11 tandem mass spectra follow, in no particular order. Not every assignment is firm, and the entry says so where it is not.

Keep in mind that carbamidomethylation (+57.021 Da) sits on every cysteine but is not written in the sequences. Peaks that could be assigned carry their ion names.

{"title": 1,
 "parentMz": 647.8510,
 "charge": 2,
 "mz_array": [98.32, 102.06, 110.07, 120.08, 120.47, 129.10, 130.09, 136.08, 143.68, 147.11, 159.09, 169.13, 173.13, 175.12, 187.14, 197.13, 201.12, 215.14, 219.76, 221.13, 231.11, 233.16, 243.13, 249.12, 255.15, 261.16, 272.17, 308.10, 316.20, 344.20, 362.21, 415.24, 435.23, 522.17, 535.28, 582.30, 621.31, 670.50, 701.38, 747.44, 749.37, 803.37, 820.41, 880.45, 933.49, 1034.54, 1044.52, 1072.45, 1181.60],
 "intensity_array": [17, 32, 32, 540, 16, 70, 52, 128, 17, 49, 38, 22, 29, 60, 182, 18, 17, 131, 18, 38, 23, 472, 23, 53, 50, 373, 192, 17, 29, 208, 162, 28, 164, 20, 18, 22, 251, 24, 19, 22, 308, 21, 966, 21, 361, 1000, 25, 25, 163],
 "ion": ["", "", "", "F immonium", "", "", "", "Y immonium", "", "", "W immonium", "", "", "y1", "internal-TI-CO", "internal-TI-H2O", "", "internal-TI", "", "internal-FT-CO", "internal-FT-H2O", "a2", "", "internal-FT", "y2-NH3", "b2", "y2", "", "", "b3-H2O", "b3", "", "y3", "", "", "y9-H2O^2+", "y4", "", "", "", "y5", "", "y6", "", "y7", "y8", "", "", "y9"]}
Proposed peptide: IFTIAQWYPR
Confidence: almost certain, 99%

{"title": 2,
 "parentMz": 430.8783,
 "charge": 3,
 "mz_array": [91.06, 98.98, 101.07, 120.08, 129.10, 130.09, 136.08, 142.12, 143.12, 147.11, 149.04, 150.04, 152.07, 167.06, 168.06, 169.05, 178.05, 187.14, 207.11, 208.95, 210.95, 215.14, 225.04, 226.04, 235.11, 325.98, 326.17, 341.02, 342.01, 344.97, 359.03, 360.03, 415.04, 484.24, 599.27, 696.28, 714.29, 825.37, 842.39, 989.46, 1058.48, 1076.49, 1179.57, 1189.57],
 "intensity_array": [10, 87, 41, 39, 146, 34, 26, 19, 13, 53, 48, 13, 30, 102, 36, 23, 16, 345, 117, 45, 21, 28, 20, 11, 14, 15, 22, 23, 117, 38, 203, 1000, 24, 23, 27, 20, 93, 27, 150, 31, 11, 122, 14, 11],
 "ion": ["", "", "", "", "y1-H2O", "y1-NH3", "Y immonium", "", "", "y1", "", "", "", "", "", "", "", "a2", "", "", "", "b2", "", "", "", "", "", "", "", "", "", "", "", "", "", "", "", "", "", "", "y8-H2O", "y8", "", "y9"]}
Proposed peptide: TIWGDHDRYK
Confidence: highly likely, 90%

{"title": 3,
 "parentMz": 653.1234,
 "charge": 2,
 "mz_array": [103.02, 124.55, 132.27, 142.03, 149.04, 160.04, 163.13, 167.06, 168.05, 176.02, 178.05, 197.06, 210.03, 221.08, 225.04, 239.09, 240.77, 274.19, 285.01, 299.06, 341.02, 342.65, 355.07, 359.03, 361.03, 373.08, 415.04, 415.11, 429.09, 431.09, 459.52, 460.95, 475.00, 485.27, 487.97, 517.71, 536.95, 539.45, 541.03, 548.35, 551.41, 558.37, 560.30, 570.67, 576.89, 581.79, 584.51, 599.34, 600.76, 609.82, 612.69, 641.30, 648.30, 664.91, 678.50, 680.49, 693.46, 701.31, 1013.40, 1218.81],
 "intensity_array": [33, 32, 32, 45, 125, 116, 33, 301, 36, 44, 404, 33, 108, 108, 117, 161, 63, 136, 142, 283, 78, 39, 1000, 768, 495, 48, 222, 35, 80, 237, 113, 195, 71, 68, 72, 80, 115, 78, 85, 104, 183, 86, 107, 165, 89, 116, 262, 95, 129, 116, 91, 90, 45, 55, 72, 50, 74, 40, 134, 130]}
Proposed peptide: no confident match

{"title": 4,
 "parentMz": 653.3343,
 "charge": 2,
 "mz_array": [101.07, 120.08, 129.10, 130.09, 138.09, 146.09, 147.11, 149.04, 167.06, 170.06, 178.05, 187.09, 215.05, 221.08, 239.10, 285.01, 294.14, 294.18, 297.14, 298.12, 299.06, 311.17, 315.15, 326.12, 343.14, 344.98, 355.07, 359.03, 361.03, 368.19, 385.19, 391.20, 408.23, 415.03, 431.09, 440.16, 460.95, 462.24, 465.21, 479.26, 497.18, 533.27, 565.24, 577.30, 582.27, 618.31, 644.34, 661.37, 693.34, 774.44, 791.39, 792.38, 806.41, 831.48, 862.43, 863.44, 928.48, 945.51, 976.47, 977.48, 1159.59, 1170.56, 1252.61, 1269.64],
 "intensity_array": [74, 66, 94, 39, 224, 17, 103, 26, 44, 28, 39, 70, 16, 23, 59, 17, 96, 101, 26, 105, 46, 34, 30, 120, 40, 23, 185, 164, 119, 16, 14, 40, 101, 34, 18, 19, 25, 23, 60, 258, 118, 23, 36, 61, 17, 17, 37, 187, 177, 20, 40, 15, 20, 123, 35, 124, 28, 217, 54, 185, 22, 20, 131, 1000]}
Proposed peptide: none found

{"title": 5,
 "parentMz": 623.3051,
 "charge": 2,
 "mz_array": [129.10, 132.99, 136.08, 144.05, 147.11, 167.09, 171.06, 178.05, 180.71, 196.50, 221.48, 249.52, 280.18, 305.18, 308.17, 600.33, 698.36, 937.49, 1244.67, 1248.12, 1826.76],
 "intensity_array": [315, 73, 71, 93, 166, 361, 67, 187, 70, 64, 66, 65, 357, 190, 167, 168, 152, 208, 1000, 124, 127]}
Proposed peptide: no confident match

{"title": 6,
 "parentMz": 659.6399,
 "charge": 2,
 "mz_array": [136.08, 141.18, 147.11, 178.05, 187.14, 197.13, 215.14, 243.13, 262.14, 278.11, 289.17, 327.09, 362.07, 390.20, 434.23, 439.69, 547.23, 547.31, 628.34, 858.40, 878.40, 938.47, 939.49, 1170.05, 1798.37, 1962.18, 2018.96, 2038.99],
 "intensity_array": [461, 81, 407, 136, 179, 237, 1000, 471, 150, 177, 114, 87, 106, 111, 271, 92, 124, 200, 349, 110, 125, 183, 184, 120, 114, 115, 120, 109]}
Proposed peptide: unidentified

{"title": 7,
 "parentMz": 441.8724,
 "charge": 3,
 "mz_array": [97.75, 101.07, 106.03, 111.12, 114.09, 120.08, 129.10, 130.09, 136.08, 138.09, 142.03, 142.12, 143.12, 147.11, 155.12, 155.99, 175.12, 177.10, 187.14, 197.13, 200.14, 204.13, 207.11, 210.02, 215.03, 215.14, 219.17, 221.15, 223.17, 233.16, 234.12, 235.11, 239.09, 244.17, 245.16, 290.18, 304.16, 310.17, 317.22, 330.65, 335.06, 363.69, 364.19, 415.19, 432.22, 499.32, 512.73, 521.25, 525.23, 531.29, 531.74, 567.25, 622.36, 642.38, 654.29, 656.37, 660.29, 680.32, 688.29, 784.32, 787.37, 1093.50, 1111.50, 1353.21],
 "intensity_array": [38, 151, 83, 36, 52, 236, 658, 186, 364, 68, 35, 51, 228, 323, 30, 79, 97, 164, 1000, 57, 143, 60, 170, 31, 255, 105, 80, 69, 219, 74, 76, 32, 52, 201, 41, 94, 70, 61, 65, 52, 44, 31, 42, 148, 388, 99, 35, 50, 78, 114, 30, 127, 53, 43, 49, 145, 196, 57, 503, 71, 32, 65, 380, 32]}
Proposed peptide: none found

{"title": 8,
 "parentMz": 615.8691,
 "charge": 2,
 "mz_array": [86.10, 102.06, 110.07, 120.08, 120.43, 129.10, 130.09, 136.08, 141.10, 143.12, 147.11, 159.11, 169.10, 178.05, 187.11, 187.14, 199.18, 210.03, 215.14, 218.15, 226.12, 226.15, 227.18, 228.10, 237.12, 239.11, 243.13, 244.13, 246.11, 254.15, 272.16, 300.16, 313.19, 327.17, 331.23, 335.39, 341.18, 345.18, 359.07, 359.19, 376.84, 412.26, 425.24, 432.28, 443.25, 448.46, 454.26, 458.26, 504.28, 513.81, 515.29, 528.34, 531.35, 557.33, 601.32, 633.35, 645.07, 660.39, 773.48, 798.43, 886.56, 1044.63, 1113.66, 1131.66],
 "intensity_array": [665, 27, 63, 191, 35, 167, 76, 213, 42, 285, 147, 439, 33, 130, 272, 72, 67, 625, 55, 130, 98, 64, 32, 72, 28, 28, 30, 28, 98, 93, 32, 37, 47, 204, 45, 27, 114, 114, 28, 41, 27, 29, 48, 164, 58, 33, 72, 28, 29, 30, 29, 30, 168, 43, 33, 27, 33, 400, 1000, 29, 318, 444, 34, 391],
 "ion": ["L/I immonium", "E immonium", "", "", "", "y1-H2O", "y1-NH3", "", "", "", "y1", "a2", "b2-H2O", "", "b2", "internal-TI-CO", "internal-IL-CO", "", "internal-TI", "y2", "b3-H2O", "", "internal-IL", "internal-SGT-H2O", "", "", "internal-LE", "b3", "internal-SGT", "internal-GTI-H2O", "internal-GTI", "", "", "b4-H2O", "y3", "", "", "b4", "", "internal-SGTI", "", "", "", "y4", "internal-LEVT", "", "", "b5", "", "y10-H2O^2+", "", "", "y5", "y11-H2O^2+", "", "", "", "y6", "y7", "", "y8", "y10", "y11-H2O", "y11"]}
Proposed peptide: VSGTILEVTLAK
Confidence: highly likely, 90%

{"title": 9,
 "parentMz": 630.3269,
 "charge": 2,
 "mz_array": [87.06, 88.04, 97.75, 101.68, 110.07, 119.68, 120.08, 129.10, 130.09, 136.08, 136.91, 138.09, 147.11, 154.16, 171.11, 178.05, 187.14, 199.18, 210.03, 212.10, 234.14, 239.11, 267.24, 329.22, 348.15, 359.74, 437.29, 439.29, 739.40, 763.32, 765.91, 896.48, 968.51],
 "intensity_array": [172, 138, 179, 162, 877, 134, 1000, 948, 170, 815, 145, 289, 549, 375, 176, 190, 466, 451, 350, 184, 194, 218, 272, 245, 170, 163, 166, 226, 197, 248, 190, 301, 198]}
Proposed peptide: unknown

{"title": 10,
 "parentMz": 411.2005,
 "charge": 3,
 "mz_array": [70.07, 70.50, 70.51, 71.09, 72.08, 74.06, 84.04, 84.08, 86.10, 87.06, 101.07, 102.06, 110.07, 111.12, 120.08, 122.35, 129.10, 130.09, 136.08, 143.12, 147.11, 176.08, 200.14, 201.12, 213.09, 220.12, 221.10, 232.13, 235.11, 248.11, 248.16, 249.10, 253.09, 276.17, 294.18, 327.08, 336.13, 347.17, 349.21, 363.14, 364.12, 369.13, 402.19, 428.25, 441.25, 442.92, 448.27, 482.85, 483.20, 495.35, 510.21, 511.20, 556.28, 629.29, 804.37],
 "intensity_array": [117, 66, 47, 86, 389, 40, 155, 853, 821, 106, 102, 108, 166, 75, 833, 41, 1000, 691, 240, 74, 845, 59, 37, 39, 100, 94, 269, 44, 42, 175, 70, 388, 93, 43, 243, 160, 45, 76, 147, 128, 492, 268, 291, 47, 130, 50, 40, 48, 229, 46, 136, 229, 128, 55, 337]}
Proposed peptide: unidentified

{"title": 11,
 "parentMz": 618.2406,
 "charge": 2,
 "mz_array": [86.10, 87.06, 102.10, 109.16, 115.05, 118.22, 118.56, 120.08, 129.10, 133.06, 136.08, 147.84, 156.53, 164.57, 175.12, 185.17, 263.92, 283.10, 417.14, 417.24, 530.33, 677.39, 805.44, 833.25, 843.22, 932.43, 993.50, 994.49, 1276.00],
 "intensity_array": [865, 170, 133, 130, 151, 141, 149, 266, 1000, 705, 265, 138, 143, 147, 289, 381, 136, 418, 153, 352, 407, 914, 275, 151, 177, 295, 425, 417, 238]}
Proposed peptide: unknown

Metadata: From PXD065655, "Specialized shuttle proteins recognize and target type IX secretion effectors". The sample was sourced from Flavobacterium johnsoniae. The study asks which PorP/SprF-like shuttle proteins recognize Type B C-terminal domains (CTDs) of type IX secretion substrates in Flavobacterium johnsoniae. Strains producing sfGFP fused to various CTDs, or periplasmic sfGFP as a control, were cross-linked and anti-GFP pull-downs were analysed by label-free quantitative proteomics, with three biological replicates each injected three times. The digestion used trypsin. These spectra were measured on Q Exactive Plus. Fragment peaks have been charge-reduced to 1+ wherever their charge could be determined.